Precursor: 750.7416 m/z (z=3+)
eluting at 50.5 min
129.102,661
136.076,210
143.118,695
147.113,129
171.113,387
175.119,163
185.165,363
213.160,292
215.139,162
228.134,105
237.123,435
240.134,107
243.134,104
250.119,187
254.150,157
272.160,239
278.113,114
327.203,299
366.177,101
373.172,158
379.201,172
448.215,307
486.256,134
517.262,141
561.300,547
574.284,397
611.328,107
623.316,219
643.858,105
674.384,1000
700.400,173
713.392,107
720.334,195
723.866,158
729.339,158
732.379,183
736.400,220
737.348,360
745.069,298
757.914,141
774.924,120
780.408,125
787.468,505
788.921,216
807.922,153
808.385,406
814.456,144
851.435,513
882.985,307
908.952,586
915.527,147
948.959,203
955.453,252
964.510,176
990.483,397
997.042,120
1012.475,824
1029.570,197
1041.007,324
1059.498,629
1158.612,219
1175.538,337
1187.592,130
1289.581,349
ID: KEDIHIDLKENQIIISGER, moderate; else KEDIHIDLKENQLIISGER, very weak
These differ only by I and L, which have the same mass.
Precursor neutral mass: 2249.203 Da
Fragment assignments for the first candidate:
mz,ion
175.119,y1+
448.215,y4+
561.300,y5+
674.384,y6+
787.468,y7+
915.527,y8+
1029.570,y9+
1158.612,y10+
643.858,y11++
700.400,y12++
757.914,y13++
814.456,y14++
882.985,y15++
997.042,y17++
373.172,b3+
486.256,b4+
623.316,b5+
736.400,b6+
851.435,b7+
964.510,b8+
611.328,b10++
732.379,b12++
788.921,b13++
240.134,b2-H2O+
723.866,b12-NH3++
780.408,b13-NH3++
745.069,parent-NH3+++
366.177,internal DIH

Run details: The study covers Sulfurospirillum multivorans and Sulfurospirillum cavolei NBRC 109482. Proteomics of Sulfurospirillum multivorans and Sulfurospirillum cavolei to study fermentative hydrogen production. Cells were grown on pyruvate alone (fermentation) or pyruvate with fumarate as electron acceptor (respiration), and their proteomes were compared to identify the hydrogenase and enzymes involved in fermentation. Experimental condition: material: cells; extract: crude extract, short SDS gel cleanup. Digest: trypsin. Fragment spectra were generated by HCD and measured on Orbitrap Fusion.